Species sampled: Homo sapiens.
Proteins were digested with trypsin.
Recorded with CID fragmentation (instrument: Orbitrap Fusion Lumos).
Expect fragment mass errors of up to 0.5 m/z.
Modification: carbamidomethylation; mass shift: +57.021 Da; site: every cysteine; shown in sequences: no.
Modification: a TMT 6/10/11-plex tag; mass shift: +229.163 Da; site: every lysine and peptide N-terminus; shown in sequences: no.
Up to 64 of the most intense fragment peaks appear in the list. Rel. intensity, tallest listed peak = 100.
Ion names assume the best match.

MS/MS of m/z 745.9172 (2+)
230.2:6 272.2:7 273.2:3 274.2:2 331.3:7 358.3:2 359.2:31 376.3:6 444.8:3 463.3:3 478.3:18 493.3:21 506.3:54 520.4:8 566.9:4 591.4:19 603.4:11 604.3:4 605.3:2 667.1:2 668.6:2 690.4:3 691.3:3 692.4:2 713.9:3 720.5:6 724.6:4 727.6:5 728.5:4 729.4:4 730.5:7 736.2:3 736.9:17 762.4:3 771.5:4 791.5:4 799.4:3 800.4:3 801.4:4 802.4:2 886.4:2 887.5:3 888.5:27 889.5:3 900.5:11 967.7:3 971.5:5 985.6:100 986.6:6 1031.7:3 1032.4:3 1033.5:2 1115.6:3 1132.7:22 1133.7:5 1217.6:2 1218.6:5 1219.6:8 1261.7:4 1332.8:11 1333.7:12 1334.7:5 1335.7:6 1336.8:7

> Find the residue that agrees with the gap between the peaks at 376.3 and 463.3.
A difference of 87.0 is observed; it matches serine (S), residue mass 87.0.

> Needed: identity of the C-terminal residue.
Lysine, i.e. K.

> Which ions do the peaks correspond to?
y1	376.3
y2	463.3
y3	520.4
y4	591.4
y5	720.5
y6	791.5
y7	888.5
y7++	444.8
y8	985.6
y8++	493.3
y9	1132.7
y9++	566.9
b1	359.2
b2	506.3
b3	603.4
b5	771.5
b6	900.5
b7	971.5
b9	1115.6
y1-H2O	358.3
a1	331.3
a2	478.3
prec-H2O++	736.9
b3 iso1	604.3
y7 iso1	889.5
y8 iso1	986.6
y9 iso1	1133.7

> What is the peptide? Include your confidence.
1. EFPPAEAGSK, probability 99%

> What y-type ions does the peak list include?
y1, y2, y3, y4, y5, y6, y7, y8 and y9.

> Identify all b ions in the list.
b1, b2, b3, b5, b6, b7 and b9.

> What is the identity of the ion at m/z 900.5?
m/z 900.5 is labelled b6, which refers to the first 6 residues (EFPPAE), charge 1+.